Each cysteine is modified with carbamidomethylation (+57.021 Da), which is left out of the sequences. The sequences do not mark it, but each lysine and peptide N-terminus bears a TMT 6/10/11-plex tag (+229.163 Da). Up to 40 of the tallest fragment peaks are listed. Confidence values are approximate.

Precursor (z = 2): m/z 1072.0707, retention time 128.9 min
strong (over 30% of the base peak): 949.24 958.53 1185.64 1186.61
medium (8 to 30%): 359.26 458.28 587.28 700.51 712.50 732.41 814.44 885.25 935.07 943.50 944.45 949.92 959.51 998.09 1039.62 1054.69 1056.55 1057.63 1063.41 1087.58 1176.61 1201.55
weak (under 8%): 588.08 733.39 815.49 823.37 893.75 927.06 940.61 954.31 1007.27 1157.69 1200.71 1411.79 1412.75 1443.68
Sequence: EVELNELEPEKQPM - 0.99
Theoretical neutral mass: 2142.1284 Da; Bonds covered: 11 of 13; Source protein: Amino acid transporter heavy chain SLC3A2 (SLC3A2, P08195); Location: 112-125; Organism: Homo sapiens; Stretches of unproven order: P9-E10, P13-M14
Ions assigned: 359.26 -> b1, 458.28 -> b2, 587.28 -> b3, 588.08 -> b3 iso1, 700.51 -> b4, 732.41 -> y4, 733.39 -> y4 iso1, 814.44 -> b5, 815.49 -> b5 iso1, 885.25 -> b11^2+, 940.61 -> y6-H2O, 943.50 -> b6, 944.45 -> b6 iso1, 949.24 -> b12^2+, 958.53 -> y6, 959.51 -> y6 iso1, 1039.62 -> b7-NH3, 1056.55 -> b7, 1087.58 -> y7, 1157.69 -> a8, 1185.64 -> b8, 1186.61 -> b8 iso1, 1200.71 -> y8, 1411.79 -> b10, 1412.75 -> b10 iso1, 1443.68 -> y10

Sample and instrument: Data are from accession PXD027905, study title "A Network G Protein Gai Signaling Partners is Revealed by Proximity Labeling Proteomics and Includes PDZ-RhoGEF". The sample was prepared from Homo sapiens. Protease used: trypsin. Fragment spectra were generated by CID and measured on Orbitrap Fusion. MS2 resolution: low (0.5 m/z tolerance).